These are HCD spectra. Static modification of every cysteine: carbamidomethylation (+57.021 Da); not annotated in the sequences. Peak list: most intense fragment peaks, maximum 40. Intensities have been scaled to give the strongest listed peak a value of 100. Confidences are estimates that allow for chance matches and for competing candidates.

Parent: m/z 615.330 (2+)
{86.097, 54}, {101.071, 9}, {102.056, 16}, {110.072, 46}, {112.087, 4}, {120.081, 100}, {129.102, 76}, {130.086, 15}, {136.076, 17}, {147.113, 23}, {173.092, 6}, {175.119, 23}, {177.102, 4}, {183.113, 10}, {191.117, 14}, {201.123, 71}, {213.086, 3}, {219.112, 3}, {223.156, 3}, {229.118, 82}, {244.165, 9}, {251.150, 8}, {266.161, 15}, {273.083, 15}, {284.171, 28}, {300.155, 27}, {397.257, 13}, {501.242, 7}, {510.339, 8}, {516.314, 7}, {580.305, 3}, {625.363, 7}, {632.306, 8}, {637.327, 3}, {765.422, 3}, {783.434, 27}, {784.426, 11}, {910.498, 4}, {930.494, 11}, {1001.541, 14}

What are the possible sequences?
* VEAFGTDILHK (99%)

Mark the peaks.
- 120.081: imm. F
- 229.118: b2
- 129.102: y1-H2O
- 201.123: a2
- 86.097: imm. L/I
- 110.072: imm. H
- 284.171: y2
- 783.434: y7
- 300.155: b3
- 147.113: y1
- 102.056: imm. E
- 130.086: y1-NH3
- 266.161: y2-H2O
- 1001.541: y9
- 191.117: internal AF-CO
- 397.257: y3
- 510.339: y4
- 251.150: internal LH
- 625.363: y5
- 765.422: y7-H2O
- 219.112: internal AF
- 223.156: internal LH-CO

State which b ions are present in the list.
b2 and b3.